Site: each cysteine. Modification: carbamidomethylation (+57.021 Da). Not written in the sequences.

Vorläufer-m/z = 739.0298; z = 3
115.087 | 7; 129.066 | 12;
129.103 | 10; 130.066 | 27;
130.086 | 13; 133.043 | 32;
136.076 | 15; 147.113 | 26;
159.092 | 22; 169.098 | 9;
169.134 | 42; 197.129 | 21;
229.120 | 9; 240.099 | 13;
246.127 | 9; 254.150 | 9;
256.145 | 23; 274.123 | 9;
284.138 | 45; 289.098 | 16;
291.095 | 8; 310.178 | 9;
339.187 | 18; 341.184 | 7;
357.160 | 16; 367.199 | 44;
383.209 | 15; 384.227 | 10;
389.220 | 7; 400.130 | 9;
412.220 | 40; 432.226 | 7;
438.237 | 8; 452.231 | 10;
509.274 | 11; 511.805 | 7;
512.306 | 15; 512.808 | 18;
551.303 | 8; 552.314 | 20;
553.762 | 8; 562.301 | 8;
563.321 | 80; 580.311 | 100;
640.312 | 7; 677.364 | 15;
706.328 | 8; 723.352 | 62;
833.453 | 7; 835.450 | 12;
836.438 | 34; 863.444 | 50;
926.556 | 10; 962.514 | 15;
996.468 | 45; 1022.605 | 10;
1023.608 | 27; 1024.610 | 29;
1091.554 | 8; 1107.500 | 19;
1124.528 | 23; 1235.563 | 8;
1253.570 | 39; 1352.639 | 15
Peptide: PVSGAPAPWVEQCICPVGYK
Est. probability: 99%
Theoretical neutral mass: 2214.0602 Da; Bonds covered: 16 of 19; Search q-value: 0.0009; Taxon: Homo sapiens; Measured neutral mass: 2214.068 Da
Peak identities:
y1	147.113
y2	310.178
y3	367.199
y5	563.321
y6	723.352
y7	836.438
y8	996.468
y9	1124.528
y10	1253.570
y11	1352.639
b2	197.129
b4	341.184
b5	412.220
b6	509.274
b7	580.311
b8	677.364
b9	863.444
b10	962.514
b11	1091.554
y1-H2O	129.103
y1-NH3	130.086
y6-NH3	706.328
y9-NH3	1107.500
y10-H2O	1235.563
b7-H2O	562.301
a2	169.134
a5	384.227
a7	552.314
a9	835.450
internal GA	129.066
internal AP	169.098
internal VE	229.120
internal CI-CO	246.127
internal PVG	254.150
internal PW-CO	256.145
internal CI	274.123
internal PW	284.138
internal QC	289.098
internal CPV	357.160
internal PWV	383.209
internal PAPW	452.231
internal PAPWV	551.303
internal PWVEQ	640.312
imm C(cam)	133.043
imm Y	136.076
imm W	159.092

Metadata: The material is from Homo sapiens. Experimental condition: material: integrin adhesion complexes from keratinocytes; time: 72 h culture; extract: DTBP-crosslinked integrin adhesion complex isolation, in-gel trypsin digestion. Proteins were proteolysed with trypsin. Recorded on Q Exactive HF.